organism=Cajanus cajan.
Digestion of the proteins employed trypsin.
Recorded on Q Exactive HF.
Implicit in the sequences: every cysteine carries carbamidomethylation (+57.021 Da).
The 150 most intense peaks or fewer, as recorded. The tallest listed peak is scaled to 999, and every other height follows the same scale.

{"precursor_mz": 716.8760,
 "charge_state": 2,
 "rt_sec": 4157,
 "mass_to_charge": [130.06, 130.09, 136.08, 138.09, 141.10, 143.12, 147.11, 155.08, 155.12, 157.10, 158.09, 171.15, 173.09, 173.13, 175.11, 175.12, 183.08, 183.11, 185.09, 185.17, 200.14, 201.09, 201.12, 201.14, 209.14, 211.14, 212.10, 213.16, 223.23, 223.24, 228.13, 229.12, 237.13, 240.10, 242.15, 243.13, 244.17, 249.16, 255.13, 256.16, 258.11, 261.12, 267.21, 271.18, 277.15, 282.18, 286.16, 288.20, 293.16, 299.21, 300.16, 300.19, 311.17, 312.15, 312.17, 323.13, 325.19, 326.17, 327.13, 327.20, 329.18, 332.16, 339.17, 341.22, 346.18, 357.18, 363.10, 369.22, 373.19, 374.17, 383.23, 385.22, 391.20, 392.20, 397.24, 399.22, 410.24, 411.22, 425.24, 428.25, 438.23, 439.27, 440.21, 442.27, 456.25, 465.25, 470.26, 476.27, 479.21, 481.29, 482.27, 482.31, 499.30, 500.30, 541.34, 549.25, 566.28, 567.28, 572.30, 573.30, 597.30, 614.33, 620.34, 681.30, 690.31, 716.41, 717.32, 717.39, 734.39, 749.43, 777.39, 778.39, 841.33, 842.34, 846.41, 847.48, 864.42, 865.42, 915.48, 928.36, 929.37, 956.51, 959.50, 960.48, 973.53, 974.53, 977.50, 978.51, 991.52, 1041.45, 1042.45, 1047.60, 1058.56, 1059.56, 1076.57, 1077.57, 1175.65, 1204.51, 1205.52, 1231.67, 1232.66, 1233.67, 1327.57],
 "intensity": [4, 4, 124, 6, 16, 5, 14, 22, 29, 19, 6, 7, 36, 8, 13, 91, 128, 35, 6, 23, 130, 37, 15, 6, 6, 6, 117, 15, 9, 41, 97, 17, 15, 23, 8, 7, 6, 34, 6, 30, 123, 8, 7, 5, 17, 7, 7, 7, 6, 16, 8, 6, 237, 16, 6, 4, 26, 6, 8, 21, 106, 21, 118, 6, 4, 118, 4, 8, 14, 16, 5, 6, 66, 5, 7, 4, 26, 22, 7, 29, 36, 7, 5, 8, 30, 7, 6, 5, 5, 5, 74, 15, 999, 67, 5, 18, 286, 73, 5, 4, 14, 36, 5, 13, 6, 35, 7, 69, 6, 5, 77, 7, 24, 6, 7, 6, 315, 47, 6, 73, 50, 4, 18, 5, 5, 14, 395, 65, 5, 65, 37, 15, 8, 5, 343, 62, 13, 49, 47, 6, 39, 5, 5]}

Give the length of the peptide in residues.
13 residues long.

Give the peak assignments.
175.12 = y1; 288.20 = y2; 499.30 = y4; 614.33 = y5; 777.39 = y6; 864.42 = y7; 977.50 = y8; 1076.57 = y9; 1175.65 = y10; 1232.66 = y11; 201.09 = b2; 258.11 = b3; 357.18 = b4; 456.25 = b5; 158.09 = y1-NH3; 271.18 = y2-NH3; 385.22 = y3-NH3; 481.29 = y4-H2O; 482.27 = y4-NH3; 597.30 = y5-NH3; 846.41 = y7-H2O; 959.50 = y8-H2O; 960.48 = y8-NH3; 1058.56 = y9-H2O; 183.08 = b2-H2O; 240.10 = b3-H2O; 339.17 = b4-H2O; 438.23 = b5-H2O; 173.09 = a2; 329.18 = a4; 428.25 = a5; 157.10 = internal GV; 173.13 = internal LS-CO; 183.11 = internal LS-H2O; 185.17 = internal VL-CO; 200.14 = internal NL-CO; 201.12 = internal LS; 212.10 = internal PN; 213.16 = internal VL; 228.13 = internal NL; 256.16 = internal GVV; 282.18 = internal VLS-H2O; 300.19 = internal VLS; 325.19 = internal PNL; 327.13 = internal DPN; 327.20 = internal AGVV; 440.21 = internal DPNL; 479.21 = internal LSYD; 136.08 = Imm-Y; 201.14 = internal NL-CO isotope; 500.30 = y4 isotope; 778.39 = y6 isotope; 865.42 = y7 isotope; 978.51 = y8 isotope; 1077.57 = y9 isotope; 1233.67 = y11 isotope

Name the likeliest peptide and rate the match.
EAGVVLSYDPNLR (prob. 0.99)